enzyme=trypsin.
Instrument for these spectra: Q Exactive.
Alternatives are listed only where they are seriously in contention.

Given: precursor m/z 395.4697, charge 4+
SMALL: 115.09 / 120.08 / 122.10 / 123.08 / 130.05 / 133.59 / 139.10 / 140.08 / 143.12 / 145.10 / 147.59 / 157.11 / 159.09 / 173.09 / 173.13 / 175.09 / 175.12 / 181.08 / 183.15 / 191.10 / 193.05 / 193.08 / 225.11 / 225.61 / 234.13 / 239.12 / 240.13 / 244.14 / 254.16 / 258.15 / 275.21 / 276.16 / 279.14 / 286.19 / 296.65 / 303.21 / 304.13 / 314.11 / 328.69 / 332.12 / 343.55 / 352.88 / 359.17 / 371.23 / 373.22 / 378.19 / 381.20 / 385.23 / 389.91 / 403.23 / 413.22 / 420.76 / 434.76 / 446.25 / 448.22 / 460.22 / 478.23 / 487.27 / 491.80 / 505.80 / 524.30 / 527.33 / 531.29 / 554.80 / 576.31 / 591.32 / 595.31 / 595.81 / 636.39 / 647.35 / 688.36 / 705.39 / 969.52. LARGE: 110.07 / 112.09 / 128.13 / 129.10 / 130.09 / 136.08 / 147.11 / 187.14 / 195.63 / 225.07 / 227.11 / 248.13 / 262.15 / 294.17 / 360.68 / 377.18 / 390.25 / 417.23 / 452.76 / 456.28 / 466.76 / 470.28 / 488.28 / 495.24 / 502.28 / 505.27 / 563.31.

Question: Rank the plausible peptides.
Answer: RPM[Oxidation]YRLVAADSRK 99%

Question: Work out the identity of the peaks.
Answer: imm. R-NH3 = 112.09; y1-H2O = 129.10; y1-NH3 = 130.09; imm. Y = 136.08; y1 = 147.11; y3^2 = 195.63; b2 = 254.16; y2-NH3 = 286.19; y2 = 303.21; int. DSR = 359.17; b5^2 = 360.68; y3-NH3 = 373.22; y3 = 390.25; b6^2 = 417.23; b7^2 = 466.76; y4-H2O = 487.27; b8^2 = 502.28; y4 = 505.27; y5 = 576.31; b10^2 = 595.31; b10^2 iso1 = 595.81; y6 = 647.35